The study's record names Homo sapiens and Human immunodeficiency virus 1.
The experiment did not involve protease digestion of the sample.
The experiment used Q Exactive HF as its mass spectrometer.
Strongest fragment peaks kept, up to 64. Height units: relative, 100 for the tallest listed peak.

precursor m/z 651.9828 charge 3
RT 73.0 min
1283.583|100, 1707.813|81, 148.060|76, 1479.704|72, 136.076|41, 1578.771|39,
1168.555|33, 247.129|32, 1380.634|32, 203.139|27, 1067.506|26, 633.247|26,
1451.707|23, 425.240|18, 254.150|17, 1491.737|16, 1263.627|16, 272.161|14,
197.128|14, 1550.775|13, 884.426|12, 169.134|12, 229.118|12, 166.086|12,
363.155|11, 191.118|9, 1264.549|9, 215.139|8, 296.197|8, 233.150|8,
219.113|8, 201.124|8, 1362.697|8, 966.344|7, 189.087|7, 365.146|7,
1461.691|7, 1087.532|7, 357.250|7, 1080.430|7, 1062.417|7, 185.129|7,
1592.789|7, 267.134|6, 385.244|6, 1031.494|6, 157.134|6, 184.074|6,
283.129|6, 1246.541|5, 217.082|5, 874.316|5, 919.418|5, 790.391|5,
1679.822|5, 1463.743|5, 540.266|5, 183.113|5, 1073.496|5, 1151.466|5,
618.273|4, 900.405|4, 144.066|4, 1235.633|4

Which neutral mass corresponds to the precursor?
From (m/z − 1.00728) × 3 we get 1952.927 Da.

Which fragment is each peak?
y1 148.06
y2 247.13
b2 217.08
b7 884.43
b8 1031.49
b9 1168.56
b10 1283.58
b11 1380.63
b12 1479.70
b13 1578.77
b14 1707.81
y2-H2O 229.12
b12-H2O 1461.69
a2 189.09
a12 1451.71
a13 1550.78
a14 1679.82
int PV-CO 169.13
int PV 197.13
int PVV 296.20
int PVVE 425.24

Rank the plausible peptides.
* DTPWLRDFHDPVVEVE: 99%

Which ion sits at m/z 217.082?
Peak at m/z 217.082, assigned b2: the first 2 residues (DT), charge 1+.